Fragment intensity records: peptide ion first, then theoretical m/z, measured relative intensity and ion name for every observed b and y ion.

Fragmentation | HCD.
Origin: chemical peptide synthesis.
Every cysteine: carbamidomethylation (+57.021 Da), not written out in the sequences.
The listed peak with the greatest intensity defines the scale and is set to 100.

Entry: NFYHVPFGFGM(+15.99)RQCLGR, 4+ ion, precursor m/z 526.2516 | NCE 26
175.119=2 [y1]  232.140=1 [y2]  262.119=5 [b2]  317.160=1 [y5(2+)]  331.158=2 [b5(2+)]  345.224=1 [y3]  379.685=1 [b6(2+)]  380.852=13 [y9(3+)]  395.211=1 [y6(2+)]  399.859=4 [y10(3+)]
425.182=1 [b3]  468.729=3 [y7(2+)]  481.232=32 [y12(3+)]  497.239=53 [y8(2+)]  505.255=1 [y4]  559.942=6 [y14(3+)]  562.241=15 [b4]  570.774=30 [y9(2+)]  599.284=100 [y10(2+)]  614.296=20 [y15(3+)]
633.314=5 [y5]  661.309=17 [b5]  663.319=12 [y16(3+)]  672.819=22 [y11(2+)]  721.345=66 [y12(2+)]  770.879=15 [y13(2+)]  905.430=1 [b7]  962.452=3 [b8]

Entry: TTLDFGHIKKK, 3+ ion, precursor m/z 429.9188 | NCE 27
147.113=12 [y1]  203.103=26 [b2]  258.697=1 [y4(2+)]  275.208=6 [y2]  316.187=1 [b3]  327.227=3 [y5(2+)]  355.737=4 [y6(2+)]  386.685=1 [b7(2+)]  403.303=5 [y3]  429.271=38 [y7(2+)]
431.214=1 [b4]  486.785=42 [y8(2+)]  516.387=5 [y4]  543.327=100 [y9(2+)]  593.851=32 [y10(2+)]  653.446=2 [y5]  710.467=5 [y6]  857.536=4 [y7]  972.562=4 [y8]

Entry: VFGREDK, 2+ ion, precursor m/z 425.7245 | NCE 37
147.113=94 [y1]  262.140=36 [y2]  376.190=10 [y6(2+)]  460.267=17 [b4]  604.305=73 [y5]  751.373=100 [y6]